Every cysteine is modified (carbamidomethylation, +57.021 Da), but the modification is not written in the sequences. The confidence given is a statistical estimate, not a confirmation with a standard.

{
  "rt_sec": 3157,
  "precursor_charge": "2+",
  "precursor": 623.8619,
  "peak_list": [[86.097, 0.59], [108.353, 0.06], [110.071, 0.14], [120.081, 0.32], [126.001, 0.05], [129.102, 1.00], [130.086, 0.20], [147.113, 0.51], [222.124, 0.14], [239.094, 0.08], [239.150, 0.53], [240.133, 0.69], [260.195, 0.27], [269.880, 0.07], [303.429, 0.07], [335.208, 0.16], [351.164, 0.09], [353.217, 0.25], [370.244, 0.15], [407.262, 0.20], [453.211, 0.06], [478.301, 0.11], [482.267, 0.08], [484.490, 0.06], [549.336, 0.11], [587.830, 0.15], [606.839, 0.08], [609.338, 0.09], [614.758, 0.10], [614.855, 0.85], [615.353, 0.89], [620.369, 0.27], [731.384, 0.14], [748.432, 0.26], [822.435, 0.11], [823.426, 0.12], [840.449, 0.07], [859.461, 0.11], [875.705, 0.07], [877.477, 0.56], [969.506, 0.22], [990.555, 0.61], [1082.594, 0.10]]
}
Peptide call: QKIEQAAAFIK (secure, 99%)
Modifications: none
Elemental formula: C57H95N15O16
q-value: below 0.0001
Species: Bacillus atrophaeus
Neutral mass: 1245.709 Da
Annotation: imm. L/I = 86.097, imm. F = 120.081, y1-H2O = 129.102, y1-NH3 = 130.086, y1 = 147.113, b2-H2O = 239.150, b2-NH3 = 240.133, y2 = 260.195, b3-NH3 = 353.217, b3 = 370.244, y3 = 407.262, y4 = 478.301, b4-NH3 = 482.267, y5 = 549.336, b5-H2O = 609.338, precursor-H2O++ = 614.855, precursor-NH3++ = 615.353, y6 = 620.369, y7 = 748.432, b8-H2O = 822.435, b8-NH3 = 823.426, b8 = 840.449, y8-H2O = 859.461, y8 = 877.477, b9-H2O = 969.506, y9 = 990.555, b10-H2O = 1082.594

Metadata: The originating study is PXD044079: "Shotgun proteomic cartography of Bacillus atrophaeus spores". Sample organism: Bacillus atrophaeus ATCC 9372. Sample conditions: strain: ATCC 9372; material: spores; extract: SDS-PAGE single band, trypsin digest. The sample was digested using trypsin. Acquisition instrument: Q Exactive HF.